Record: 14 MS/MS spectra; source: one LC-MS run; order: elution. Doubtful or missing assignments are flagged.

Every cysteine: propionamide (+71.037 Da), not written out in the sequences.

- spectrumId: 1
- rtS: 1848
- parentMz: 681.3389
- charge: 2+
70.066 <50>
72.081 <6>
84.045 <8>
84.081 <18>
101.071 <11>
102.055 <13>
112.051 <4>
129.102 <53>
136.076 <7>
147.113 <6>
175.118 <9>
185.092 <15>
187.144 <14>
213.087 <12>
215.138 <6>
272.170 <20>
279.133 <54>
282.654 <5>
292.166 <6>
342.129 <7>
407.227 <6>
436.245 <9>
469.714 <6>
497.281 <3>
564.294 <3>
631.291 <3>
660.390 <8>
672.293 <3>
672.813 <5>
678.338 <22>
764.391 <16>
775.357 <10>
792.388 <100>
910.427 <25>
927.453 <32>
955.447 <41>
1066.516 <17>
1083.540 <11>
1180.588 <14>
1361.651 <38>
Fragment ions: y2 = 279.133, y3 = 407.227, b4 = 436.245, b5 = 564.294, b5 2+ = 282.654, b6 = 678.338, b7 = 792.388, b8 = 955.447, b9 = 1083.540, b10 = 1180.588, b7-NH3 = 775.357, b8-NH3 2+ = 469.714, b9-NH3 = 1066.516, a7 = 764.391, a8 = 927.453, parent-NH3 2+ = 672.813, int. YK = 292.166, immonium P = 70.066, immonium Q-NH3 = 84.045, immonium K-NH3 = 84.081, immonium Q = 101.071, immonium Y = 136.076
Hits:
* R(me2)GGHQNNYKPY (85%)
Theoretical neutral mass: 1360.6636 Da
Backbone bonds with an ion: 7 of 10
Protein: Heterogeneous nuclear ribonucleoprotein A/B (HNRNPAB, Q99729)

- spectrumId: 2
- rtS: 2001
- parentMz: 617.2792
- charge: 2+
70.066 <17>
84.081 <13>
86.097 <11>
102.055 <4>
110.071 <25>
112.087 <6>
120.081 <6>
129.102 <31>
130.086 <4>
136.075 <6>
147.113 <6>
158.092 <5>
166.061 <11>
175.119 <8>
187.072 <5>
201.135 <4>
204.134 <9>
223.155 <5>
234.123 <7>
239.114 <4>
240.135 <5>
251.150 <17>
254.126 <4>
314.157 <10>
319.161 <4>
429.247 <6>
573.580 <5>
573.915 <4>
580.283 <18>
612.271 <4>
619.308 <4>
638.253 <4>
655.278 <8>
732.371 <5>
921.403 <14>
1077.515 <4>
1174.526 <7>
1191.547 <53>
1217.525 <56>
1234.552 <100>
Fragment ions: y1 = 147.113, y2 = 204.134, y5 = 429.247, y1-H2O = 129.102, y1-NH3 = 130.086, y7-H2O 2+ = 314.157, immonium P = 70.066, immonium K-NH3 = 84.081, immonium L/I = 86.097, immonium E = 102.055
Hits:
* SN(deam)GELSESPGAGK (40%)

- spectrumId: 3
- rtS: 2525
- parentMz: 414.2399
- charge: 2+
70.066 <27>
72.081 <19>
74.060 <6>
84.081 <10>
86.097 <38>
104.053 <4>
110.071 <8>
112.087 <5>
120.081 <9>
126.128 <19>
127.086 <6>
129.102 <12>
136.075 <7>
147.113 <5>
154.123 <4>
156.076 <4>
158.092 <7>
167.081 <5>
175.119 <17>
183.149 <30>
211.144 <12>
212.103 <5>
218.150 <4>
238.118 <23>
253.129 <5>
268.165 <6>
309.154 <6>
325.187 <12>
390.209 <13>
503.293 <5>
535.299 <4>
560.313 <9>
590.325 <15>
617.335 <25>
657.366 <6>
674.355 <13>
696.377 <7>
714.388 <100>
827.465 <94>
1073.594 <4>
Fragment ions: y1 = 175.119, y3 = 390.209, y1-NH3 = 158.092, immonium P = 70.066, immonium V = 72.081, immonium L/I = 86.097, immonium R-NH3 = 112.087
Hits:
* PVLQQSR (35%)
* (carb)-VVPVGASR (20%)
* LPGAGGSLR (10%)

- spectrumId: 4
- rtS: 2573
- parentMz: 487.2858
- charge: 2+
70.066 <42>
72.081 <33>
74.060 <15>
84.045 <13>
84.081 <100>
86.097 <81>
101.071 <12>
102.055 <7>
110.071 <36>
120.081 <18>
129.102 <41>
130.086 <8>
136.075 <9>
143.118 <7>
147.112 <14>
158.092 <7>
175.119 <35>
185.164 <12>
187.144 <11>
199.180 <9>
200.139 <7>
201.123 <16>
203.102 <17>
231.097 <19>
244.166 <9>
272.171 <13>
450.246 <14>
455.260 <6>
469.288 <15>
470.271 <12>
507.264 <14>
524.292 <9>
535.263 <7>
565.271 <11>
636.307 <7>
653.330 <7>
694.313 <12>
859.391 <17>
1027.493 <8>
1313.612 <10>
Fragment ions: y1 = 147.112, b2 = 231.097, y1-H2O = 129.102, y1-NH3 = 130.086, y2-H2O = 200.139, y2-NH3 = 201.123, a1 = 74.060, a2 = 203.102, immonium E-H2O = 84.045, immonium K-NH3 = 84.081, immonium L/I = 86.097, immonium Q = 101.071, immonium E = 102.055
Hits:
* TELIQK(carb)AK (30%)

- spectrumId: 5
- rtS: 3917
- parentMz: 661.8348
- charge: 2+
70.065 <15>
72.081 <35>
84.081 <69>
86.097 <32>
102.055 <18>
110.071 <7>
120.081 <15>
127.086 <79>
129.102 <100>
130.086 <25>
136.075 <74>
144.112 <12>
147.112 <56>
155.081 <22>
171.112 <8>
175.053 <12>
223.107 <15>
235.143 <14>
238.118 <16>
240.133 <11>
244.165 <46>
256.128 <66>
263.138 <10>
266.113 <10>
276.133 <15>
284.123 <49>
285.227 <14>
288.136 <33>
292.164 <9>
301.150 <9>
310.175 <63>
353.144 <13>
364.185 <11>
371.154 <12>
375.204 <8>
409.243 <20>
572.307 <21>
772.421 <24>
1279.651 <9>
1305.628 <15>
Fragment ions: y1 = 147.112, y2 = 310.175, y3 = 409.243, y4 = 572.307, y6 = 772.421, b2 = 301.150, y1-H2O = 129.102, y1-NH3 = 130.086, y2-H2O = 292.164, b2-NH3 = 284.123, b3-NH3 = 371.154, a1 = 144.112, int. YSI = 364.185, immonium V = 72.081, immonium K-NH3 = 84.081, immonium L/I = 86.097, immonium E = 102.055, immonium Y = 136.075
Hits:
* (carb)-KESYSIYVYK (80%)
* K(carb)ESYSIYVYK (10%)

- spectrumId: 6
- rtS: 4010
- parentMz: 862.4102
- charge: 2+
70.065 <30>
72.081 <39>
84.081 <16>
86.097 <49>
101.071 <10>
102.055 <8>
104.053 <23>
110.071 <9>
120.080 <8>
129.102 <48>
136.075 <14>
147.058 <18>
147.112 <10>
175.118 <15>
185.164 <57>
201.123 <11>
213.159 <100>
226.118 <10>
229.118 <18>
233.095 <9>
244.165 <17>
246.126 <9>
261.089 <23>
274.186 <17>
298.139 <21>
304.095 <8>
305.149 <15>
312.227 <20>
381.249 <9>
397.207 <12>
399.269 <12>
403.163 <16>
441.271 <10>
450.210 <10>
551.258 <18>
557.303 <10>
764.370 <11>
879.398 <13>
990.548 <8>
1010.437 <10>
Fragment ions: y1 = 175.118, y3 = 450.210, y4 = 551.258, y6 = 764.370, y7 = 879.398, y8 = 1010.437, b2 = 213.159, b3 = 312.227, b4 = 441.271, a2 = 185.164, int. VT = 201.123, int. VE = 229.118, int. EC = 304.095, int. VEC = 403.163, immonium V = 72.081, immonium L/I = 86.097, immonium E = 102.055, immonium M = 104.053
Hits:
* LVVECVMN(deam)NVTCTR (95%)
Theoretical neutral mass: 1722.8103 Da
Backbone bonds with an ion: 9 of 13
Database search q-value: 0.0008
Protein: Fatty acid-binding protein 5 (FABP5, Q01469)

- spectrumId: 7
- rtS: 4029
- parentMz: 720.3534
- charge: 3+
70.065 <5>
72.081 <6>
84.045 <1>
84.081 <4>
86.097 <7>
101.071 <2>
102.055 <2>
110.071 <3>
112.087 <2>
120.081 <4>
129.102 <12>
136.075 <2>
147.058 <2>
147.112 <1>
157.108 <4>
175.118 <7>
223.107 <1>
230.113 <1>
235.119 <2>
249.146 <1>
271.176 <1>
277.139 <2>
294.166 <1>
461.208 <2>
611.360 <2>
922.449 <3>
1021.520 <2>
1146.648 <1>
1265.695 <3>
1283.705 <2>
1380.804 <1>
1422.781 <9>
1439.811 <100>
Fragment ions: y1 = 175.118, y5 = 611.360, y1-H2O = 157.108, b6-NH3 2+ = 277.139, immonium P = 70.065, immonium V = 72.081, immonium K-NH3 = 84.081, immonium L/I = 86.097, immonium H = 110.071, immonium R-NH3 = 112.087
Hits:
* KPTDGASSSN(deam)CVTDISHLVR (40%)
* KPTDGASSSNCVTDISHLVR via the M+1 peak (20%)

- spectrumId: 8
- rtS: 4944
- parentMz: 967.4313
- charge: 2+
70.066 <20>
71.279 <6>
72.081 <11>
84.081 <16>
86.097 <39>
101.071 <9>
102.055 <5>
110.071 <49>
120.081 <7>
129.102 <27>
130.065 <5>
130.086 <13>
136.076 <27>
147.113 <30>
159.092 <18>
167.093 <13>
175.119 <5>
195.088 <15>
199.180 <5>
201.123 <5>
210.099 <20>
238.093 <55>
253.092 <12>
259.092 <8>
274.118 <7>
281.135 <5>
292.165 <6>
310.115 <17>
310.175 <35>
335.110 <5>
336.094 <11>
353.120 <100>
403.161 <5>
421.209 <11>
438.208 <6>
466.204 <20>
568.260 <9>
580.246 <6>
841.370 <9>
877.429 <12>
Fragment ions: y1 = 147.113, y2 = 310.175, y4 = 568.260, y6 = 841.370, b2 = 238.093, b3 = 353.120, b4 = 466.204, b5 = 580.246, y1-H2O = 129.102, y1-NH3 = 130.086, y2-H2O = 292.165, y3-H2O = 421.209, b3-H2O = 335.110, a2 = 210.099, a4 = 438.208, int. HD = 253.092, int. EE = 259.092, int. SW = 274.118, int. SWE = 403.161, immonium V = 72.081, immonium K-NH3 = 84.081, immonium L/I = 86.097, immonium E = 102.055, immonium H = 110.071, immonium Y = 136.076, immonium W = 159.092
Hits:
* (carb)-GHDLNEDGLVSWEEYK (85%)
Theoretical neutral mass: 1932.8490 Da
Backbone bonds with an ion: 8 of 15
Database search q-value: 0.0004
Protein: Calumenin (CALU, O43852)

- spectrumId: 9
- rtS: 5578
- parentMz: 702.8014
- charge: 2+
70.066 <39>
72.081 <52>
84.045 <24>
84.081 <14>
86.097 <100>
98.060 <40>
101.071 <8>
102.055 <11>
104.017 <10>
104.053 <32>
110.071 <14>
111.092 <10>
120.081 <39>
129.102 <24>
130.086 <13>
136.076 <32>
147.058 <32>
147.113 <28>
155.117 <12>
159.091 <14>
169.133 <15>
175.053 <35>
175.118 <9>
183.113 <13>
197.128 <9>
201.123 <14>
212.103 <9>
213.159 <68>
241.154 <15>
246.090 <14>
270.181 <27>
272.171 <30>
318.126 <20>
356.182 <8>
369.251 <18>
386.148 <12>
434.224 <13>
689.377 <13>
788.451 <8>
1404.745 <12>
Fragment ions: y1 = 147.113, b1 = 175.053, b2 = 246.090, y1-H2O = 129.102, y1-NH3 = 130.086, b4-H2O = 386.148, a1 = 147.058, immonium E-H2O = 84.045, immonium K-NH3 = 84.081, immonium E = 102.055, immonium M = 104.053, immonium F = 120.081
Hits:
* (carb)-MAGTAFDFENMK (40%)

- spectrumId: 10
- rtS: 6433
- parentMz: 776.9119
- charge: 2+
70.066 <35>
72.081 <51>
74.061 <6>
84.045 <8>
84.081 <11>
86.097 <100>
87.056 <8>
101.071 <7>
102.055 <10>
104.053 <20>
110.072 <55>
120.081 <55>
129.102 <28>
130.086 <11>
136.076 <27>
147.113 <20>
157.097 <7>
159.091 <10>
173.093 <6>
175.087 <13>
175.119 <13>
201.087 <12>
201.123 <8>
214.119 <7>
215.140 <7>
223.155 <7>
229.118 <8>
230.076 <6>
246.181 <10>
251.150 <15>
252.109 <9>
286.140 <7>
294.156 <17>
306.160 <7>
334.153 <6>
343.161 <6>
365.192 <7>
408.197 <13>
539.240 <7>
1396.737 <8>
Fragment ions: y1 = 147.113, y2 = 246.181, y12 = 1396.737, b1 = 157.097, b2 = 294.156, b3 = 408.197, b4 = 539.240, y1-NH3 = 130.086, a1 = 129.102, int. DL-CO = 201.123, int. NV = 214.119, int. DL = 229.118, int. DN = 230.076, int. HN = 252.109, int. LDN = 343.161, immonium V = 72.081, immonium K-NH3 = 84.081, immonium L/I = 86.097, immonium N = 87.056, immonium M = 104.053, immonium H = 110.072
Hits:
* (carb)-LHNMIVDLDNVVK (90%)
Theoretical neutral mass: 1551.8079 Da
Backbone bonds with an ion: 6 of 12
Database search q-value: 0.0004
Protein: MICOS complex subunit MIC60 (IMMT, Q16891)

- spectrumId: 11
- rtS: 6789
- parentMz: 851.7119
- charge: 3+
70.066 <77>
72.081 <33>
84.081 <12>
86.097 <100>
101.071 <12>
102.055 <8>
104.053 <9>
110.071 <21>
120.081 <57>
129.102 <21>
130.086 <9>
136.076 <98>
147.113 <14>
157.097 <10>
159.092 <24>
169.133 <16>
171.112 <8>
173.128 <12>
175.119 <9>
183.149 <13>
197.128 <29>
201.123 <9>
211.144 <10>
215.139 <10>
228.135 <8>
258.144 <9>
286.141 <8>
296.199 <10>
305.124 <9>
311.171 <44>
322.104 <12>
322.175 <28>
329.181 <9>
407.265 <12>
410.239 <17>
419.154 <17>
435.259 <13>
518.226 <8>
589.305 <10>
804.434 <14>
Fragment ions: y1 = 147.113, y5 = 589.305, b2 = 322.104, b3 = 419.154, b4 = 518.226, y1-H2O = 129.102, y1-NH3 = 130.086, y2-NH3 = 258.144, int. PV-CO = 169.133, int. SI-CO = 173.128, int. PV = 197.128, int. SI = 201.123, int. PVV = 296.199, immonium P = 70.066, immonium V = 72.081, immonium K-NH3 = 84.081, immonium L/I = 86.097, immonium Q = 101.071, immonium E = 102.055, immonium F = 120.081, immonium Y = 136.076, immonium W = 159.092
Hits:
* (carb)-DYPVVSIEDPFDQDDWGAWQK (35%)

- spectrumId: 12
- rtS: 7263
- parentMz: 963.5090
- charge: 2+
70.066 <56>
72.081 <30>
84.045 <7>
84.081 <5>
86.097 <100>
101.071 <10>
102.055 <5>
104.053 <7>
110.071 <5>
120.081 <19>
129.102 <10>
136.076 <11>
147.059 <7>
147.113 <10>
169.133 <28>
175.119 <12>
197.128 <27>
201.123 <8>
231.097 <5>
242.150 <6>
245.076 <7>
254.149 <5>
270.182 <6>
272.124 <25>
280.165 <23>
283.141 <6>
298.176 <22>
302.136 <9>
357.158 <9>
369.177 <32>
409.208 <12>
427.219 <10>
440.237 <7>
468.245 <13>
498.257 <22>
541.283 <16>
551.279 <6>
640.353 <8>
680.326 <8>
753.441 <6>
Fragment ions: y1 = 175.119, y4 = 440.237, y5 = 541.283, y6 = 640.353, y7 = 753.441, b2 = 272.124, b3 = 369.177, b4 = 468.245, b5-H2O = 551.279, b6-H2O = 680.326, int. PV-CO = 169.133, int. PV = 197.128, int. VT = 201.123, int. TE = 231.097, int. PVT-H2O = 280.165, int. PVT = 298.176, int. TEA = 302.136, int. PVTE = 427.219, int. PVTEA = 498.257, immonium P = 70.066, immonium V = 72.081, immonium E-H2O = 84.045, immonium L/I = 86.097, immonium E = 102.055, immonium H = 110.071, immonium F = 120.081
Hits:
* (carb)-DLPVTEAVFSALVTGHAR (40%)

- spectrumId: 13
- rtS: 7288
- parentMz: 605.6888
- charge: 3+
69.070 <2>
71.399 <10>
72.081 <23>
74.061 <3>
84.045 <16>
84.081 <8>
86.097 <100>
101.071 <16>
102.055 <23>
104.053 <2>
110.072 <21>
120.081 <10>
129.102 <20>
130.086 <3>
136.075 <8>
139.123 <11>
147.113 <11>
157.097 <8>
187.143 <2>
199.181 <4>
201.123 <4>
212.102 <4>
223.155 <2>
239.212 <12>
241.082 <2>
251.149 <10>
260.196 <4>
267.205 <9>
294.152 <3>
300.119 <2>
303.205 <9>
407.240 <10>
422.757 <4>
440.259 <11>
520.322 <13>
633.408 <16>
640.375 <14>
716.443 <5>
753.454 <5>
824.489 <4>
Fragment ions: y1 = 147.113, y1 2+ = 74.061, y3 = 303.205, y4 = 440.259, y6 = 640.375, y7 = 753.454, y8 = 824.489, b1 = 157.097, b3 = 407.240, b4 = 520.322, b5 = 633.408, y1-NH3 = 130.086, b6-H2O = 716.443, b7-H2O 2+ = 422.757, a1 = 129.102, int. LS = 201.123, int. LH-CO = 223.155, int. LH = 251.149, immonium V = 72.081, immonium E-H2O = 84.045, immonium K-NH3 = 84.081, immonium L/I = 86.097, immonium Q = 101.071, immonium E = 102.055, immonium H = 110.072
Hits:
* (carb)-ILHLLTQEALSIHGVK (90%)
Theoretical neutral mass: 1814.0414 Da
Backbone bonds with an ion: 10 of 15
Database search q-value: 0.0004
Protein: Delta-1-pyrroline-5-carboxylate synthase (ALDH18A1, P54886)

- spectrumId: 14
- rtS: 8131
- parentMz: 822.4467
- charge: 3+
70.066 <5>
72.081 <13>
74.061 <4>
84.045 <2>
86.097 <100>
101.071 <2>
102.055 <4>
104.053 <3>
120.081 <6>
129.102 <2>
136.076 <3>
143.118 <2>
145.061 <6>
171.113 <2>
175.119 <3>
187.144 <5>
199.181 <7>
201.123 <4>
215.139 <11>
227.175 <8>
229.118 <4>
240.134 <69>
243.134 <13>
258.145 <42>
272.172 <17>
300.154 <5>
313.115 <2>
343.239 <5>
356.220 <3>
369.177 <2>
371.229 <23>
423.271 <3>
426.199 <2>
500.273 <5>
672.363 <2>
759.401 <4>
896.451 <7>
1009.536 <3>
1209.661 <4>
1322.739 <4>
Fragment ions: y1 = 175.119, y2 = 272.172, y6 = 672.363, y7 = 759.401, y8 = 896.451, y9 = 1009.536, y11 = 1209.661, y12 = 1322.739, b1 = 145.061, b2 = 258.145, b3 = 371.229, b4 = 500.273, b2-H2O = 240.134, a3 = 343.239, int. GL-CO = 143.118, int. GL = 171.113, int. LL-CO = 199.181, int. SI = 201.123, int. LE-CO = 215.139, int. LL = 227.175, int. LE = 243.134, int. LEG = 300.154, int. LLE = 356.220, immonium P = 70.066, immonium T = 74.061, immonium E-H2O = 84.045, immonium L/I = 86.097, immonium E = 102.055
Hits:
* (carb)-TLLEGSGLESIISIIHSSLAEPR (90%)
Theoretical neutral mass: 2464.3173 Da
Backbone bonds with an ion: 12 of 22
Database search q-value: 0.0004
Protein: Fatty acid synthase (FASN, P49327)

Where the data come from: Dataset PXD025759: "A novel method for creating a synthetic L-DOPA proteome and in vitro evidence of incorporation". Material from Homo sapiens was analysed. The digesting enzyme was trypsin. For these measurements the instrument was Q Exactive.